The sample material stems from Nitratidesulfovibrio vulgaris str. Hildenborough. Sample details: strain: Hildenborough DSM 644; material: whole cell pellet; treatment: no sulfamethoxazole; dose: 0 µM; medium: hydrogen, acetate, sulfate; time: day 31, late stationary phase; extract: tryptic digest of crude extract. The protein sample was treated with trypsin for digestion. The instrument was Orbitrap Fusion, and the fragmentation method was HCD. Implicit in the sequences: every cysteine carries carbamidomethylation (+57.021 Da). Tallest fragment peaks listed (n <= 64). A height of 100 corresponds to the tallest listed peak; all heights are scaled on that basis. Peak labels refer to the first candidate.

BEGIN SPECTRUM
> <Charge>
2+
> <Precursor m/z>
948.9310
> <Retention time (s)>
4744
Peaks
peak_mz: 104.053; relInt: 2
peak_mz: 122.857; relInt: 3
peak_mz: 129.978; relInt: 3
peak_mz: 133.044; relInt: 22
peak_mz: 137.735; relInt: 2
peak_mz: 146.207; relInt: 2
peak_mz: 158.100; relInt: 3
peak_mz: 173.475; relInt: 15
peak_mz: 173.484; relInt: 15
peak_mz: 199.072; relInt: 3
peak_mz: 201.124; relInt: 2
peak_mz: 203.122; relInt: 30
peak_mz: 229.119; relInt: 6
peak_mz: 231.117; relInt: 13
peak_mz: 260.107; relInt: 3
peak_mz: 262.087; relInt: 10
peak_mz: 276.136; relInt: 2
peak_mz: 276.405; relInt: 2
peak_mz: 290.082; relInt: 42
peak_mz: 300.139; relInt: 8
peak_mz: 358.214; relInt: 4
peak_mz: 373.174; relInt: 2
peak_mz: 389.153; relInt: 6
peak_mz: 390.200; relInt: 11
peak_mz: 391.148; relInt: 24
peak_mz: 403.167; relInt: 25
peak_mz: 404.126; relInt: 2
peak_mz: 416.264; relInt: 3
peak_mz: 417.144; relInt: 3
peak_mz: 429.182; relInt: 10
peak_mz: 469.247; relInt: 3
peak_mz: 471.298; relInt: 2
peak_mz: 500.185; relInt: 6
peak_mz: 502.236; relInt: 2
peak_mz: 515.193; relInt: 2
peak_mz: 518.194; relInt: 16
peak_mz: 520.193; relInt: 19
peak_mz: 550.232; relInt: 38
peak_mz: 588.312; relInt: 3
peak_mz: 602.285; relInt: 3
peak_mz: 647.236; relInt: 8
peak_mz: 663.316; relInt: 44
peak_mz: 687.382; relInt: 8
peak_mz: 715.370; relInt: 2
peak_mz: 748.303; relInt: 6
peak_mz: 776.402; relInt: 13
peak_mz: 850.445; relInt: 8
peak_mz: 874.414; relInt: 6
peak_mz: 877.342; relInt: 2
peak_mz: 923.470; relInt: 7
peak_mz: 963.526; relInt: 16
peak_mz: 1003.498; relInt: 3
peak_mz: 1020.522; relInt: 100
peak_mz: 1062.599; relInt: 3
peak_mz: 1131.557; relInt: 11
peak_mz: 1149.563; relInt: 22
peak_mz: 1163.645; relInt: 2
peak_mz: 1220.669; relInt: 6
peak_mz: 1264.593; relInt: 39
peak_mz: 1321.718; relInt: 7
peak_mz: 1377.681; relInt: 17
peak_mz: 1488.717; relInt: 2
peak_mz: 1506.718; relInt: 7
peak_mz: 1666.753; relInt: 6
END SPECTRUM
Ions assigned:
390.200	y3
550.232	y4
663.316	y5
776.402	y6
923.470	y7
1020.522	y8
1149.563	y9
1264.593	y10
1377.681	y11
1506.718	y12
1666.753	y13
231.117	b2
391.148	b3
520.193	b4
748.303	b6
877.342	b7
373.174	y3-NH3
1003.498	y8-NH3
1131.557	y9-H2O
1488.717	y12-H2O
874.414	y14-H2O++
203.122	a2
260.107	internal-VC
262.087	internal-CE-CO
290.082	internal-CE
358.214	internal-PFI
389.153	internal-VCE
403.167	internal-CEL
404.126	internal-CNE
471.298	internal-PFIL
502.236	internal-VCEL
518.194	internal-CELD
104.053	imm(M)
133.044	imm(C(cam))
Ranked matches:
1. MVCELDEPFILCNEK - confident
Mods: only the fixed ones
Monoisotopic mass: 1895.8467 Da
Precursor error: +0.4 ppm
Intensity explained: 78%
Bond coverage: 11 of 14
From protein: Chaperonin GroEL (groEL, Q72AL6)
Organism: Nitratidesulfovibrio vulgaris
Observed mass: 1895.847 Da
Likely also present: VEMSETGTVLYVGDGIAR/2 at m/z 948.97, with b2 229.119, y4 416.264, y6 588.312, y7 687.382, y8 850.445, y9 963.526, y10 1062.599, y11 1163.645, y12 1220.669, y13 1321.718